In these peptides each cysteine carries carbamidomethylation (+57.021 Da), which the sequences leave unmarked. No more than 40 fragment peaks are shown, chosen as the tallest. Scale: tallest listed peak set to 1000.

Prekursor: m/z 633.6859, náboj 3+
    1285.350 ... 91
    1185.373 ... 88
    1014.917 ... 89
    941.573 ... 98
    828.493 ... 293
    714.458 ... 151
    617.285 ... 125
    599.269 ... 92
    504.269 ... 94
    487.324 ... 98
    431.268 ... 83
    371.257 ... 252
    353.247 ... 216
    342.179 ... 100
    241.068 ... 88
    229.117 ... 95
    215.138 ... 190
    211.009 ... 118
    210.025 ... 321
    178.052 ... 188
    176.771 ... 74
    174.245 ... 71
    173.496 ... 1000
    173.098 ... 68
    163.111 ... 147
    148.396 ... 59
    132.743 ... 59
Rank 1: EISSEAIDLINNLLQVK
Certainty: 0.90
Alternative assignments: nothing close
Chemical formula: C83H143N21O29
Calculated mass: 1898.0361 Da
Error: -0.1 ppm
Intensity explained: 26%
Bond coverage: 5 of 16
Annotation: y4 (487.324), y6 (714.458), y7 (828.493), y8 (941.573), b6 (617.285), b6-H2O (599.269), a2 (215.138), INN internal (342.179)

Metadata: The sample is from Mus musculus. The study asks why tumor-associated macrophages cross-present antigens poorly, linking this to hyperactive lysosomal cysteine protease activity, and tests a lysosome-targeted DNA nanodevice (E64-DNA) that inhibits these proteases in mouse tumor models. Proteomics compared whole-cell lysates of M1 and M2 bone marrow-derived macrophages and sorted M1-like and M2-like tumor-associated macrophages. Digestion enzyme: trypsin. Data were collected with HCD fragmentation on Orbitrap Fusion Lumos.